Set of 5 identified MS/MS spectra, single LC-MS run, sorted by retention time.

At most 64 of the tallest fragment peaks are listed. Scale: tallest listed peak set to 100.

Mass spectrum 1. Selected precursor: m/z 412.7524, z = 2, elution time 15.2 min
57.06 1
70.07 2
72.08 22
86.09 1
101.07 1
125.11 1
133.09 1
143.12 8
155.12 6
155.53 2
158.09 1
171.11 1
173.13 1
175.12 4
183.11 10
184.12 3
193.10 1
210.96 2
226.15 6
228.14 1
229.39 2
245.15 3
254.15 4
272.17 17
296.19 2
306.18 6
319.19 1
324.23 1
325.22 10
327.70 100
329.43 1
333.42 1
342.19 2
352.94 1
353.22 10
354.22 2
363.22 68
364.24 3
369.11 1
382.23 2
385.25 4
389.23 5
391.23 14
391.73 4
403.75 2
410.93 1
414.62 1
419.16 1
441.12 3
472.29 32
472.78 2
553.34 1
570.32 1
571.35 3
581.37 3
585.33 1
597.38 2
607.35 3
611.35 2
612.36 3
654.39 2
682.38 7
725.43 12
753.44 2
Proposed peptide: AAPLSLPR [high, 95%]
Monoisotopic mass: 823.4916 Da | Explained intensity: 20% | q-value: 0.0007 | Measured neutral mass: 823.490 Da
Peak assignments: 175.12 y1; 272.17 y2; 385.25 y3; 472.29 y4; 353.22 b4; 553.34 b6; 158.09 y1-NH3; 325.22 a4; 403.75 parent-H2O++; 70.07 immonium P; 86.09 immonium L/I

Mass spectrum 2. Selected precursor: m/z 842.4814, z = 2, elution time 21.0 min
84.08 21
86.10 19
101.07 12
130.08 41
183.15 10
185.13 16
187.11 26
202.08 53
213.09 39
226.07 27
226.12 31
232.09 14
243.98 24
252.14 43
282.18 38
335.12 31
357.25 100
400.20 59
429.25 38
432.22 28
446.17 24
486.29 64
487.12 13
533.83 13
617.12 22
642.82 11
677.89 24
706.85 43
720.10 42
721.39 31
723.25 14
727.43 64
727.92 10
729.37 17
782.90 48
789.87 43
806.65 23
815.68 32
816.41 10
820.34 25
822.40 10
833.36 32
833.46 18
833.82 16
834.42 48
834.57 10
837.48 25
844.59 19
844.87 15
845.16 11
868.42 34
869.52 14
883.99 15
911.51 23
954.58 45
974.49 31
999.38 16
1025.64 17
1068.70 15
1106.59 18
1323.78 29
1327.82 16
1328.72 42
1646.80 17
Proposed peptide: TEVSNKAELLLEPLK [high, 90%]
Monoisotopic mass: 1682.9455 Da | Explained intensity: 25% | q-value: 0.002 | Measured neutral mass: 1682.948 Da
Peak assignments: 357.25 y3; 486.29 y4; 954.58 y8; 1025.64 y9; 677.89 y12++; 727.43 y13++; 130.08 y1-NH3; 213.09 b2-H2O; 833.46 parent-H2O++; 84.08 immonium K-NH3; 86.10 immonium L/I

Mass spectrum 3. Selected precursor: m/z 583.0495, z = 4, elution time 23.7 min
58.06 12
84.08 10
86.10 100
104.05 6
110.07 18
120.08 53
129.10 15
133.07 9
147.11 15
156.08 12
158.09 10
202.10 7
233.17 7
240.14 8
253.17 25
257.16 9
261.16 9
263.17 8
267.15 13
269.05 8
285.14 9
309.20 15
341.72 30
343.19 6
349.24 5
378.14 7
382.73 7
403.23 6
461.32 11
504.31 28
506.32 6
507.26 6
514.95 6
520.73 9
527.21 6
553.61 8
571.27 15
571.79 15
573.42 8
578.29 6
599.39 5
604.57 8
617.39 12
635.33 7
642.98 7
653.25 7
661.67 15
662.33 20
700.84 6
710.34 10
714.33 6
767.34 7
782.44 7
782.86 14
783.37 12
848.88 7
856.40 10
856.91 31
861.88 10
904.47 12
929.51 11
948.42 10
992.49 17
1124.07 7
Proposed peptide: IRPHIFFDDQMFHIQGAQK with an M+1 precursor [high, 90%]
Monoisotopic mass: 2327.1633 Da | Explained intensity: 55% | Measured neutral mass: 2328.169 Da (M+1 peak)
Peak assignments: 147.11 y1; 403.23 y4; 782.86 y13++; 856.40 y14++; 571.27 y14+++; 504.31 b4; 617.39 b5; 309.20 b5++; 382.73 b6++; 635.33 b10++; 700.84 b11++; 661.67 b16+++; 129.10 y1-H2O; 253.17 b2-NH3; 349.24 b3-H2O; 599.39 b5-H2O; 578.29 parent-H2O++++; 233.17 int. IF-CO; 261.16 int. IF; 285.14 int. FH; 84.08 immonium K-NH3; 86.10 immonium L/I; 104.05 immonium M; 110.07 immonium H; 120.08 immonium F; 856.91 y14++ iso1

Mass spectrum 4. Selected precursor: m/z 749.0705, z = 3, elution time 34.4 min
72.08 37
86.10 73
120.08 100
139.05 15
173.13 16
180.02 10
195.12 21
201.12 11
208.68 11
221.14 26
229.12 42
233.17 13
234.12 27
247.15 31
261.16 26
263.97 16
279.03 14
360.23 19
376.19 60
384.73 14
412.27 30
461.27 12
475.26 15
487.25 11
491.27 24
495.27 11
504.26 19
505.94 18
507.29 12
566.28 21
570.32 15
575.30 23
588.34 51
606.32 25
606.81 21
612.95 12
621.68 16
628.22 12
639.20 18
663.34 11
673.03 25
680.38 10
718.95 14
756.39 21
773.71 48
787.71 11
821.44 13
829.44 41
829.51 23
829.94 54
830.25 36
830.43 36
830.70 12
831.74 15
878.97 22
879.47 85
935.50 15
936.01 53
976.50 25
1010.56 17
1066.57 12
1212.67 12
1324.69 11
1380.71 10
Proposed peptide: LDFLVFSVIADSHILAPEMK [high, 90%]
Monoisotopic mass: 2244.1864 Da | Explained intensity: 40% | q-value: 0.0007 | Measured neutral mass: 2244.190 Da
Peak assignments: 504.26 y4; 575.30 y5; 606.32 y11++; 1324.69 y12; 829.44 y15++; 878.97 y16++; 935.50 y17++; 1066.57 y19++; 229.12 b2; 376.19 b3; 588.34 b5; 570.32 b5-H2O; 360.23 int. FLV; 475.26 int. DFLV; 72.08 immonium V; 86.10 immonium L/I; 120.08 immonium F; 829.94 y15++ iso1

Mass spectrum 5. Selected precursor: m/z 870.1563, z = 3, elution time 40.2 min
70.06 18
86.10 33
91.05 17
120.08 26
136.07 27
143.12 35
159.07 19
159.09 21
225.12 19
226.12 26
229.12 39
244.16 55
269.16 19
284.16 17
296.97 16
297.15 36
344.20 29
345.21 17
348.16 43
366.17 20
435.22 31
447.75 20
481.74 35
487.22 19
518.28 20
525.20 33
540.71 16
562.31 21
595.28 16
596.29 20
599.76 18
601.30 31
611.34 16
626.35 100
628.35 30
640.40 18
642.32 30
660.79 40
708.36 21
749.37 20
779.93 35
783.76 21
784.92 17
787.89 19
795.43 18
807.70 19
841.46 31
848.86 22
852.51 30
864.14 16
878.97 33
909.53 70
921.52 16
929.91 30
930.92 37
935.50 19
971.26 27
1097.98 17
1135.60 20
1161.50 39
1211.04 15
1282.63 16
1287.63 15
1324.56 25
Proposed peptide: TGNVNPLVVDLVTYTLGLLPSPTPK [high, 90%]
Monoisotopic mass: 2607.4524 Da | Explained intensity: 27% | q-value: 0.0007 | Measured neutral mass: 2607.447 Da
Peak assignments: 244.16 y2; 345.21 y3; 626.35 y6; 852.51 y8; 909.53 y9; 159.07 b2; 795.43 b8; 864.14 parent-H2O+++; 366.17 int. TYT; 435.22 int. YTLG; 70.06 immonium P; 86.10 immonium L/I; 136.07 immonium Y

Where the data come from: The protease here was trypsin. Fragmentation method: CID.